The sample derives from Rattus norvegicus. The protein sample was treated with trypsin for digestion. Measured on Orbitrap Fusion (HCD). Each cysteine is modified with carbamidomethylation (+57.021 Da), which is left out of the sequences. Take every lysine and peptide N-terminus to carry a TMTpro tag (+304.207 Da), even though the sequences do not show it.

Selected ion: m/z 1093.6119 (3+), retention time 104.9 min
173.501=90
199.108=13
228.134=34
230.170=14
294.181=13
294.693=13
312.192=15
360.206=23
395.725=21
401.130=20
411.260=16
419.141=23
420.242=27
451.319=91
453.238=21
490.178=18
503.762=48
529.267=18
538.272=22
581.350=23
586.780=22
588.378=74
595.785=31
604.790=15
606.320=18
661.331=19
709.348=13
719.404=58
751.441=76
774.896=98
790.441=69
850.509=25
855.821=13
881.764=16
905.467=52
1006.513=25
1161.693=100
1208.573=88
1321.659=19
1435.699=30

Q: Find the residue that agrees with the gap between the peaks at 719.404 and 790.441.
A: That is a gap of 71.037, so it matches alanine (A) (residue mass 71.037).

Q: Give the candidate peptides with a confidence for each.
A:
#1 DWLADTSDINILLTEIPTLVYHK (99%)

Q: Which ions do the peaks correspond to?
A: 199.108 int(PT); 228.134 int(IN); 294.181 int(IPT-H2O); 294.693 y(2)^2; 312.192 int(IPT); 411.260 int(PTLV); 419.141 int(DTSD); 420.242 b(1); 451.319 y(1); 581.350 y(7)^2; 588.378 y(2); 606.320 b(2); 719.404 b(3); 751.441 y(3); 790.441 b(4); 850.509 y(4); 905.467 b(5); 1006.513 b(6); 1161.693 y(7); 1208.573 b(8); 1321.659 b(9); 1435.699 b(10)